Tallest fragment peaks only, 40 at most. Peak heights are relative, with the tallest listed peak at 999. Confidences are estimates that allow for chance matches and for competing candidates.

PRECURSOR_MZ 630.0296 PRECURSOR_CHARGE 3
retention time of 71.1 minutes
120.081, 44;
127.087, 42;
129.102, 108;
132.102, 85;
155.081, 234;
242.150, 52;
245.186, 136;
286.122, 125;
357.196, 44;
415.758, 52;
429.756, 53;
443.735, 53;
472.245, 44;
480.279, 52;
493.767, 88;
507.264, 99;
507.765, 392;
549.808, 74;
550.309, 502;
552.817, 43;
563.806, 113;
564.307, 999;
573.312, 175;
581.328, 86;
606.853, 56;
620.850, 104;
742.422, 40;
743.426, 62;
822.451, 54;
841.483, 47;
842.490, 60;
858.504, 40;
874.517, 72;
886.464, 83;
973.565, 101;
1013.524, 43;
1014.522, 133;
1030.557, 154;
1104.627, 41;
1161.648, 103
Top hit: KGKKDTSITGELEKQLL [0.90]
Error: -0.4 ppm
Share of listed intensity explained: 36%
Cleavages seen: 5 of 16
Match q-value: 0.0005
Taxon: Homo sapiens
Termini: one end was not made by the enzyme
Residues whose order the peaks leave open: K1-I8, G10-E11, L12-Q15
Ion assignments: 132.10 -> y1, 245.19 -> y2, 429.76 -> b8++, 480.28 -> b9++, 564.31 -> b11-H2O++, 573.31 -> b11++, 620.85 -> b12-H2O++, 822.45 -> b15++, 841.48 -> b8-NH3, 858.50 -> b8

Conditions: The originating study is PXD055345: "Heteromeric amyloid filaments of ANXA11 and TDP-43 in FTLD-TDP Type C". The sample was taken from Homo sapiens. Sample details: material: prefrontal cortex, sarkosyl-insoluble filament extract; clinical group: FTLD-TDP type C; extract: sarkosyl-insoluble, chymotrypsin digest; fraction: 3. Peptides were produced with chymotrypsin as the protease. The fragmentation method was HCD, and the measurements were made on Q Exactive Plus.